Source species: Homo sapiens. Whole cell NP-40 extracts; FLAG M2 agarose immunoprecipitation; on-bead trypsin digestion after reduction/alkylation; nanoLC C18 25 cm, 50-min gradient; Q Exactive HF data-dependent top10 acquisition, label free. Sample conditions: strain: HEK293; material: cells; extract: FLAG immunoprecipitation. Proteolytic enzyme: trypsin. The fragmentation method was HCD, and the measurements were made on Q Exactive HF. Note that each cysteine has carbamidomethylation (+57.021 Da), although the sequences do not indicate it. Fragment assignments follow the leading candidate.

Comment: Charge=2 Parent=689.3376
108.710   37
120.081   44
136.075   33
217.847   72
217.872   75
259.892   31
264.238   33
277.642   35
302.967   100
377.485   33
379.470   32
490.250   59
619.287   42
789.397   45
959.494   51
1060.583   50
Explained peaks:
- y4, 490.250
- y5 +E, 619.287
- y7 +AV, 789.397
- y9 +GL, 959.494
Likeliest peptide: STETGLAVEMPSR
ID confidence: 0.90
PTMs: none; Precursor error: +0.0 ppm; Cleavages seen: 4 of 12; Protein match: Regulating synaptic membrane exocytosis protein 4 (RIMS4, Q9H426); Species: Homo sapiens; Measured neutral mass: 1376.661 Da; Order taken from the database: S1-T4, G5-L6, A7-V8, M10-R13